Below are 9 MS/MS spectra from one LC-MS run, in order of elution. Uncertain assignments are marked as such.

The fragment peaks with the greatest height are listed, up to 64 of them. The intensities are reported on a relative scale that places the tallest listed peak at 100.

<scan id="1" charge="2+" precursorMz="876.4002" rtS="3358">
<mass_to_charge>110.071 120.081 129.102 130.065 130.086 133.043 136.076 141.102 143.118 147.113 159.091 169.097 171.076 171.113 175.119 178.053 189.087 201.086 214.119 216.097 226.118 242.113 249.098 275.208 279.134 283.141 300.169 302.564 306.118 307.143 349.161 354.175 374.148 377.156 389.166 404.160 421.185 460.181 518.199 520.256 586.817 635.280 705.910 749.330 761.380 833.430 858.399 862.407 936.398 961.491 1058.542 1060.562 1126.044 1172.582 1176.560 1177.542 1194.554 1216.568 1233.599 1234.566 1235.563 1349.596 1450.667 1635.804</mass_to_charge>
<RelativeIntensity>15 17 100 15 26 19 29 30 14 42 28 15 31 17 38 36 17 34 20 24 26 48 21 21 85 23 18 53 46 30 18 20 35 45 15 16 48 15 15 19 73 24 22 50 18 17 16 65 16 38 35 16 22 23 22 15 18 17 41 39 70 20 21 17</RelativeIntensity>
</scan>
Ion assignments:
ion	m/z
y1-H2O	129.102
y1-NH3	130.086
immonium C(cam)	133.043
y1	147.113
b2-H2O	171.076
b2	189.087
b3-H2O	242.113
y2	307.143
internal VNC(+57.02)	374.148
b4	389.166
y3-NH3	404.160
y3	421.185
b5	518.199
y4	520.256
y5	635.280
y6	749.330
y7	862.407
y8	961.491
y10	1176.560
y11-NH3	1216.568
y11	1233.599
Candidate: STAEEGSQVLNDVNC(+57.02)K with an M+1 precursor (prob. 99%)
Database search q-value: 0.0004

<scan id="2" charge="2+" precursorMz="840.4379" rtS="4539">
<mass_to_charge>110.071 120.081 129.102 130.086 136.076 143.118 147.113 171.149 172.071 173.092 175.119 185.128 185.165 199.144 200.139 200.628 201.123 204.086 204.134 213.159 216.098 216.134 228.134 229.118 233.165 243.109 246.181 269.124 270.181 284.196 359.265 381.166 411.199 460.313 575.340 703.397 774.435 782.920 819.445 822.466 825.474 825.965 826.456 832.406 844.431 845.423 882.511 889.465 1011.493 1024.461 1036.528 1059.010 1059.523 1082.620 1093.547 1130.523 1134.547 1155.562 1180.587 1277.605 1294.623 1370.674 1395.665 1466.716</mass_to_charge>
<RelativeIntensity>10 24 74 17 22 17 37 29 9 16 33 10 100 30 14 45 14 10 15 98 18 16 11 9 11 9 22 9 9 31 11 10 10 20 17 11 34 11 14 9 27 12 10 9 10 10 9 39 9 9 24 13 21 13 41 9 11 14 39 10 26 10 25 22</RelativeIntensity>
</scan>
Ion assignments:
ion	m/z
immonium F	120.081
y1-H2O	129.102
y1-NH3	130.086
y1	147.113
internal AT	173.092
internal LA	185.128
a2	185.165
b2	213.159
internal TN	216.098
y2	246.181
b3	284.196
y3	359.265
y4	460.313
y5	575.340
y6	703.397
y7	774.435
y8	889.465
y9	1036.528
y10	1093.547
y11	1180.587
y12-NH3	1277.605
y12	1294.623
y13	1395.665
y14	1466.716
Candidate: VLATNSGFDAQDTIVK with an M+1 precursor (prob. 99%)
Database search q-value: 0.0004

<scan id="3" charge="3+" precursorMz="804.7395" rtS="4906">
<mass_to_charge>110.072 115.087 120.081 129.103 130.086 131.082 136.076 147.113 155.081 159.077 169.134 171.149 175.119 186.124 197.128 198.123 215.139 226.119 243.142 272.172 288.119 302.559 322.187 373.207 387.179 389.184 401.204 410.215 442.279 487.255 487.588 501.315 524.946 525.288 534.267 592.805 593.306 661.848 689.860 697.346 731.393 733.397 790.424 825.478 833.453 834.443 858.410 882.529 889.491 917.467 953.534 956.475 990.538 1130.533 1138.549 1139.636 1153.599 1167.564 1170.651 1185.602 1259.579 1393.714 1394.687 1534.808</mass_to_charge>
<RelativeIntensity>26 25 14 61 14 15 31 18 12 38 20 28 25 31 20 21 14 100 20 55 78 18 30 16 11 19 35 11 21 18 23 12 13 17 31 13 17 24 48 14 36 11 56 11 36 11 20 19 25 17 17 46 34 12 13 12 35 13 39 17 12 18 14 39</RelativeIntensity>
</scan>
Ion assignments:
ion	m/z
immonium H	110.072
y1-H2O	129.103
y1-NH3	130.086
a2	131.082
immonium Y	136.076
y1	147.113
b2	159.077
b3	288.119
a4	373.207
b4	401.204
y7	833.453
y14 2+	858.410
y16 2+	956.475
y9	1130.533
y20-H2O 2+	1153.599
y10	1259.579
Candidate: SAEIVPVTNQIEC(+57.02)HPYLNQAK with an M+1 precursor (prob. 90%)
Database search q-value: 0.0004

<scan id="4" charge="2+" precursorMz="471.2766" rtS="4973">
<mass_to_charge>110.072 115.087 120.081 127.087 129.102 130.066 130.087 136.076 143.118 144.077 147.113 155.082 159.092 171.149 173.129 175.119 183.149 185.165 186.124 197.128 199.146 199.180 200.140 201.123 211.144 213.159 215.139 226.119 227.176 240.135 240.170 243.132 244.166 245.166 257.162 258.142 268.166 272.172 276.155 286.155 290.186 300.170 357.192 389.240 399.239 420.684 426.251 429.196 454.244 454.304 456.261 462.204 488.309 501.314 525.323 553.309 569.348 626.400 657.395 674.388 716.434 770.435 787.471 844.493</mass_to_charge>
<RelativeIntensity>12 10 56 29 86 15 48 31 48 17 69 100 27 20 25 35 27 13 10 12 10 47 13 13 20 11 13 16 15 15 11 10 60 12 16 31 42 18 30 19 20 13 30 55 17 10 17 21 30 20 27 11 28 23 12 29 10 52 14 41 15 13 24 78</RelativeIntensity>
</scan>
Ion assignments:
ion	m/z
a2	127.087
y1-H2O	129.102
y1-NH3	130.087
y1	147.113
b2	155.082
immonium W	159.092
a3	240.170
y2-H2O	258.142
b3	268.166
y2	276.155
internal GLW	357.192
y3	389.240
internal LWV	399.239
a4	426.251
b4	454.244
internal GLWV	456.261
y4	488.309
a5	525.323
b5	553.309
y5	674.388
y6	787.471
y7	844.493
Candidate: PGLWVLEK (prob. 99%)
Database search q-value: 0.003

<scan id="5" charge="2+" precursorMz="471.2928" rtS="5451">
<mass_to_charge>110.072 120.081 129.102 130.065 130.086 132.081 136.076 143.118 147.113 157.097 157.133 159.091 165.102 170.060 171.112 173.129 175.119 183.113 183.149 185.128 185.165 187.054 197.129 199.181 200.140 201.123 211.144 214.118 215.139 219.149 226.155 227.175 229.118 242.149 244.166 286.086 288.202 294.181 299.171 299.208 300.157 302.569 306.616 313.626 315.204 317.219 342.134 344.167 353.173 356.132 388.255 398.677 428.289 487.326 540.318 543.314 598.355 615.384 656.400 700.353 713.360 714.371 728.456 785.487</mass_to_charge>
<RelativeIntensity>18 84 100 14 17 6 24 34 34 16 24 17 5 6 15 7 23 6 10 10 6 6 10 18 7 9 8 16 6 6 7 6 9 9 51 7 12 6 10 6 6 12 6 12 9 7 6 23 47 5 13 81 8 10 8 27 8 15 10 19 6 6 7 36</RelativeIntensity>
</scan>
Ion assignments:
ion	m/z
a1	129.102
y1-NH3	130.086
y1	147.113
b1	157.097
b2	214.118
internal VAA	242.149
y5 2+	244.166
internal GLQ	299.171
a3	299.208
y3	317.219
y4	388.255
y5	487.326
y6-NH3	598.355
y6	615.384
y8	785.487
Candidate: (+43.01)-IGLQVAAVK (prob. 85%); alternatively other (prob. 15%)
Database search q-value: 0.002

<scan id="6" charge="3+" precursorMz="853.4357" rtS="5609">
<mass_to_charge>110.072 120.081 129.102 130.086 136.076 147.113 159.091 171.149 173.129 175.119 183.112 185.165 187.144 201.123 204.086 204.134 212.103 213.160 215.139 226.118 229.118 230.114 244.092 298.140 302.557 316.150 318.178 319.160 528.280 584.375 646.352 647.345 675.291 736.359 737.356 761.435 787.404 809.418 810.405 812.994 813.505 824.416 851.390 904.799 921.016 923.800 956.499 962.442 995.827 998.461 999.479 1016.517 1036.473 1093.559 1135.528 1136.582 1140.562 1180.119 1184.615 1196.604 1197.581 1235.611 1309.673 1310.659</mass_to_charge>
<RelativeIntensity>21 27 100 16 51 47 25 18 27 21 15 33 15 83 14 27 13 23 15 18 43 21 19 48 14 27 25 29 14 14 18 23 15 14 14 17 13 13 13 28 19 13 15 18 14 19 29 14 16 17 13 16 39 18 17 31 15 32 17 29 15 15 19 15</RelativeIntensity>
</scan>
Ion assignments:
ion	m/z
y1-H2O	129.102
y1-NH3	130.086
y1	147.113
y2	204.134
y3	319.160
b5	584.375
y13-H2O 2+	736.359
b8	956.499
b10	1184.615
b21-H2O 2+	1197.581
Candidate: KIQTIENELDQTQEQLTQVN(+0.98)GK (prob. 30%); alternatively KIQTIENELDQTQ(+0.98)EQLTQVNGK (prob. 15%); alternatively KIQTIENELDQTQEQ(+0.98)LTQVNGK (prob. 15%); alternatively KIQTIENELDQ(+0.98)TQEQLTQVNGK (prob. 15%); alternatively other (prob. 25%)

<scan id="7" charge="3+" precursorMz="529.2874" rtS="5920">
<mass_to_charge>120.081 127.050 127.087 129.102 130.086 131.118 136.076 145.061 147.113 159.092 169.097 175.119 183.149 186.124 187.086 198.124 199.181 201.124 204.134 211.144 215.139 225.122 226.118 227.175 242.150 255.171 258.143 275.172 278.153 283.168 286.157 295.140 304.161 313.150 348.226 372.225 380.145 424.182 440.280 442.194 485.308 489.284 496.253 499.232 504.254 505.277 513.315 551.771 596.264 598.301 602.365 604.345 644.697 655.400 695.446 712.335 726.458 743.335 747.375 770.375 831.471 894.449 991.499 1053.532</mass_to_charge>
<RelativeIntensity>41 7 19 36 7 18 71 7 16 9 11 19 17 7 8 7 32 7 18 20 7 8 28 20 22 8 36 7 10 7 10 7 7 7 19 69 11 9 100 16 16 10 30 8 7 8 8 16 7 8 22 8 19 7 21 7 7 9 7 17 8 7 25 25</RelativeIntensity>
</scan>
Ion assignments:
ion	m/z
y1-H2O	129.102
y1-NH3	130.086
immonium Y	136.076
y1	147.113
immonium W	159.092
y2-H2O	186.124
y2	204.134
internal PAG	226.118
y3-NH3	258.143
y3	275.172
b2	286.157
internal PQS-H2O	295.140
internal PQS	313.150
y7 2+	348.226
y4	372.225
internal SEY	380.145
internal PQSE	442.194
y5	485.308
internal WPQS	499.232
b5	598.301
y7	695.446
Candidate: VWPQSEYPLIPAGK with an M+1 precursor (prob. 99%)
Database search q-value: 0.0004

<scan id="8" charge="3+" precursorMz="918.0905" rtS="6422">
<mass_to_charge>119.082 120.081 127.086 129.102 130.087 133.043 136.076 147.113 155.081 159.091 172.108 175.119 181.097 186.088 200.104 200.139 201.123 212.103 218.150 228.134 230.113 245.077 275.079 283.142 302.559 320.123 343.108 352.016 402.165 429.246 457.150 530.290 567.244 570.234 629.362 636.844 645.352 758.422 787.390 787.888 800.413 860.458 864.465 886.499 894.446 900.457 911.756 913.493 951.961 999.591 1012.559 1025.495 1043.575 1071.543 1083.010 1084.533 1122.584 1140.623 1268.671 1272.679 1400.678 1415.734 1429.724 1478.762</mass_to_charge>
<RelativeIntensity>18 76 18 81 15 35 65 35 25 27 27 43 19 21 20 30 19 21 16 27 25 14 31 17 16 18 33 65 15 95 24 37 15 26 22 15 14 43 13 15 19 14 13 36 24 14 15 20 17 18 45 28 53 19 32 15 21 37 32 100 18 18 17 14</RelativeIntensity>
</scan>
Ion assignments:
ion	m/z
immonium F	120.081
y1-H2O	129.102
y1-NH3	130.087
immonium C(cam)	133.043
y1	147.113
immonium W	159.091
a2	172.108
b2	200.104
y2-H2O	200.139
y2-NH3	201.123
y2	218.150
internal PNA	283.142
b3-NH3	343.108
y4	429.246
b4-NH3	457.150
y5	530.290
b5-NH3	570.234
y6	629.362
y8	886.499
y15 2+	894.446
p-H2O 3+	911.756
y16 2+	951.961
y9	999.591
y17 2+	1025.495
y18 2+	1083.010
y12	1429.724
Candidate: QAC(+57.02)NIDFDEQTDEWLKEVTPNAK with an M+1 precursor (prob. 98%)
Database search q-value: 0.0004

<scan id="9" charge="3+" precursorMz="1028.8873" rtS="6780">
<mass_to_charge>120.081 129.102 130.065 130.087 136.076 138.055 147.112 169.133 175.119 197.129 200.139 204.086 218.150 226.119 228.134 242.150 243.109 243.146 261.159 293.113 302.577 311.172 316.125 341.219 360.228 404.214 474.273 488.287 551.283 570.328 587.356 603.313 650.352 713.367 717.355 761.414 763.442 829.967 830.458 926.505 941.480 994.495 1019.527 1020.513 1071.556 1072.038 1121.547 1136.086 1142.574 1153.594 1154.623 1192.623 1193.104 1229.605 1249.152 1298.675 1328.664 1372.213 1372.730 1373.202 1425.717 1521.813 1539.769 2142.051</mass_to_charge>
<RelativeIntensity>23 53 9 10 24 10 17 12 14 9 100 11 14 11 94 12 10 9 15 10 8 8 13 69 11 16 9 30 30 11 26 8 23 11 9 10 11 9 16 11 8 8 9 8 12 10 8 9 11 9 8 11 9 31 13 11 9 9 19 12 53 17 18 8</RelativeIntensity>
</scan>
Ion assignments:
ion	m/z
immonium F	120.081
y1-H2O	129.102
y1-NH3	130.087
immonium Y	136.076
y1	147.112
internal PV-CO	169.133
internal PV	197.129
a2	200.139
y2	218.150
b2	228.134
internal NK	243.146
internal LF	261.159
internal NPV	311.172
b3	341.219
internal LFV	360.228
y4	404.214
internal FVIN	474.273
b4	488.287
y5	551.283
b5-NH3	570.328
b5	587.356
internal PDVYK	603.313
y6	650.352
y13 2+	713.367
internal PDVYKN	717.355
y7	763.442
b14 2+	829.967
y8	926.505
y10	1142.574
y11	1229.605
y22 2+	1249.152
y12	1328.664
y24 2+	1372.213
y13	1425.717
y14	1539.769
Candidate: NILFVINKPDVYKNPVSDTYIVFGEAK with an M+1 precursor (prob. 99%)
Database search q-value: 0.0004

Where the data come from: Sampled organism(s): Tenebrio molitor. The study profiles the proteomes of adult yellow mealworm gonads to follow reproductive ageing. Ovaries and testes were taken from one eclosion cohort at 1, 20 and 50 days after eclosion: newly emerged adults, peak oviposition and post-peak. Recorded for this sample: material: ovary; time: 1 days post-eclosion. Digestion: trypsin. Spectra were recorded on Q Exactive HF using HCD fragmentation.